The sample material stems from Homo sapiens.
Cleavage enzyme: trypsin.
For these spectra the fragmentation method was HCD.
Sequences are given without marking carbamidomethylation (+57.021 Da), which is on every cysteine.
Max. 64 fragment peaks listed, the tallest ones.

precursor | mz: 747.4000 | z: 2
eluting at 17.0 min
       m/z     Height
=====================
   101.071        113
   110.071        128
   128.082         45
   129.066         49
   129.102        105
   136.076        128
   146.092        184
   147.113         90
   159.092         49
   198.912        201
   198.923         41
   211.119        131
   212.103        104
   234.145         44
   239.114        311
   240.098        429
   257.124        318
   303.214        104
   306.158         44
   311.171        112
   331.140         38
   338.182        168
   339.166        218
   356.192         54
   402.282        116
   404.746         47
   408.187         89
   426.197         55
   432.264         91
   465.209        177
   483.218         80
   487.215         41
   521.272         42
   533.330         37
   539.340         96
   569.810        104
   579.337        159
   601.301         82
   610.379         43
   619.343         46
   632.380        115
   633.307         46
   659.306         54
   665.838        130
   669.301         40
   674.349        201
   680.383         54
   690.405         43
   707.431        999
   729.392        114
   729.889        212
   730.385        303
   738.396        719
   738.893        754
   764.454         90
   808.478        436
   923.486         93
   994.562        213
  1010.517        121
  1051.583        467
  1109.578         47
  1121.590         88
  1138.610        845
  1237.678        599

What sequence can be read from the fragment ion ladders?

At charge 2+, a precursor m/z of 747.4000 gives a neutral mass of 1492.785 Da.

y series, C-terminal end first, starting from the mass of water plus a proton (19.018):
y1 147.113: +128.095 = K
y2 303.214: +156.101 = R
y3 402.282: +99.068 = V
y4 539.340: +137.058 = H
y5 610.379: +71.039 = A
y6 707.431: +97.052 = P
y7 808.478: +101.047 = T
y8 994.562: +186.084 = W
y9 1051.583: +57.021 = G
y10 1138.610: +87.027 = S
y11 1237.678: +99.068 = V
Remainder from the last y ion to MH+: 256.11 = tentatively Q + Q

b series, N-terminal residue first, counted from a proton (1.007):
b2 257.124: +256.117 = tentatively Q + Q
b3 356.192: +99.068 = V

Putting the steps together: {256.117}VSGWTPAHVRK. This is not a full sequence.

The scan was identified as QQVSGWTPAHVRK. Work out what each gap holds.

256.117 = QQ (calculated 256.117)
Its calculated mass is 1492.790 Da, and the precursor gives 1492.785.

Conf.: secure, 99%
Assignments:
y(1)+ +K	147.11
y(2)+ +R	303.21
y(3)+ +V	402.28
y(4)+ +H	539.34
y(5)+ +A	610.38
y(6)+ +P	707.43
y(7)+ +T	808.48
y(7)++	404.75
y(8)+ +W	994.56
y(9)+ +G	1051.58
y(10)+ +S	1138.61
y(10)++	569.81
y(11)+ +V	1237.68
y(11)++	619.34
b(2)+ +QQ	257.12
b(3)+ +V	356.19
b(12)++	674.35
y(1)-H2O+	129.10
y(6)-NH3+	690.41
y(10)-NH3+	1121.59
b(2)-H2O+	239.11
b(2)-NH3+	240.10
b(3)-H2O+	338.18
b(3)-NH3+	339.17
b(4)-NH3+	426.20
b(5)-NH3+	483.22
b(6)-NH3+	669.30
b(12)-NH3++	665.84
a(1)+	101.07
prec-H2O++	738.40
prec-NH3++	738.89
int(PAH)	306.16
int(SGW)	331.14
H immonium	110.07
W immonium	159.09